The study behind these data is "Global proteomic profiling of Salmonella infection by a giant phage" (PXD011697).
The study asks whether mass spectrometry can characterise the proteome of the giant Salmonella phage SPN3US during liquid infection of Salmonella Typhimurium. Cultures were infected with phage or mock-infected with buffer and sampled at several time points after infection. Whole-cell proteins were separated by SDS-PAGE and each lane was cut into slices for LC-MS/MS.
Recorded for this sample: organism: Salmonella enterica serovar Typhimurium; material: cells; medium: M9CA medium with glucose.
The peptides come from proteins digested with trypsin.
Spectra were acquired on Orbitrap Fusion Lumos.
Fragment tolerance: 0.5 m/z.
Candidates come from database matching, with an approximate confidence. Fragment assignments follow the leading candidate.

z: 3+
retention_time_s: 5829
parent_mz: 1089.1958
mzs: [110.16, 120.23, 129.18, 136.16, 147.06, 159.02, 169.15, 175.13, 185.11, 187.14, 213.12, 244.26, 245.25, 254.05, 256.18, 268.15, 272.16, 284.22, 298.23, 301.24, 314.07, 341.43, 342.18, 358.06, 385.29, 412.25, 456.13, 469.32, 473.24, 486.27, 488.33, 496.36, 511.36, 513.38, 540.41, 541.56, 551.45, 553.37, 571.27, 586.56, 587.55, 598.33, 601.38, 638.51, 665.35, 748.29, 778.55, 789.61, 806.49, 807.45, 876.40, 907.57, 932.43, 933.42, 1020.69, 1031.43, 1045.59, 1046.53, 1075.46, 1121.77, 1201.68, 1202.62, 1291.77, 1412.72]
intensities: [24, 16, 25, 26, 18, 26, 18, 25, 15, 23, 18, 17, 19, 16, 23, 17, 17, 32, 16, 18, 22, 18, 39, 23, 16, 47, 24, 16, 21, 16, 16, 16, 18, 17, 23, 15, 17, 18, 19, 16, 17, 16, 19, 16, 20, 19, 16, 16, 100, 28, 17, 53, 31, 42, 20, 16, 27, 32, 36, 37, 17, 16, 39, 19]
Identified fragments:
110.16	H immonium
120.23	F immonium
159.02	W immonium
175.13	y1
213.12	y3^2
256.18	b4^2
284.22	y5^2
496.36	y4
598.33	b5
638.51	y6
806.49	y8
807.45	y8 iso1
907.57	y9
933.42	a8
1020.69	y10
1031.43	b28^3
1045.59	y28^3
1075.46	b9
1121.77	y11
1291.77	y13
Peptide call: MELHSDTFNPEDFPWQGLTLTPAAAAHIR
Probability: 99%
Chemical formula: C147H217N39O44S
Calculated monoisotopic mass: 3264.5662 Da
Precursor mass error: -0.2 ppm
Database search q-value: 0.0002
Order taken from the database: E2-H4, D6-N9, P10-Q16, G17-L18, P22-A23, H27-I28